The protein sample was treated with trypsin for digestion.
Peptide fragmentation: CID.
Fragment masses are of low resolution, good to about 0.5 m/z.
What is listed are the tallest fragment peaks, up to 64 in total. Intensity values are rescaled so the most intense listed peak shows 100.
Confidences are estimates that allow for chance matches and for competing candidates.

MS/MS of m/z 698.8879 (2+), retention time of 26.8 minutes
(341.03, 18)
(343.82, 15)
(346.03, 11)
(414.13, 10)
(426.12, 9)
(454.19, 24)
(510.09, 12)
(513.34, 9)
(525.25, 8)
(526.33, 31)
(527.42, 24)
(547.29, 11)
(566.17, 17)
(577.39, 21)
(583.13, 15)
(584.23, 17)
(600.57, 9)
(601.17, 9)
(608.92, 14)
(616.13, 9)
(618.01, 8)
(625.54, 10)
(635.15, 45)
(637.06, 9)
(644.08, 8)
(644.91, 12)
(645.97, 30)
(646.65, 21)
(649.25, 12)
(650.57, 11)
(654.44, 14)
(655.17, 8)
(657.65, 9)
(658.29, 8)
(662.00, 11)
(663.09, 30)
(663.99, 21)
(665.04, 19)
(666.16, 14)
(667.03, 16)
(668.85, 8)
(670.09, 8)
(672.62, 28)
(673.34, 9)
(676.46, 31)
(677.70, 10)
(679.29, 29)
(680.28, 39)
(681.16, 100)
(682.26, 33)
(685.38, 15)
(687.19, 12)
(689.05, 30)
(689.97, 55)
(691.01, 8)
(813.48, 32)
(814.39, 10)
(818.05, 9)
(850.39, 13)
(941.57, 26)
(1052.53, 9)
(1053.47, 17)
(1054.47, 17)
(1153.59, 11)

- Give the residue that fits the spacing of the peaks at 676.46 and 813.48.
  The two peaks differ by 137.02; this matches histidine (H), residue mass 137.06.

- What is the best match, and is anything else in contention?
  ASALIQHEFRPK (confidence 0.99)

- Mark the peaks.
  547.29 is y4+, 676.46 is y5+, 813.48 is y6+, 941.57 is y7+, 1054.47 is y8+, 850.39 is b8+, 1153.59 is b10+, 655.17 is y11-NH3++, 689.97 is prec-H2O++, 814.39 is y6+ isotope

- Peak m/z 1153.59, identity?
  The annotation at m/z 1153.59 is b10+, which stands for the first 10 residues (ASALIQHEFR), charge 1+.

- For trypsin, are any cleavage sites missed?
  None.

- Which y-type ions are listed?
  y4, y5, y6, y7 and y8.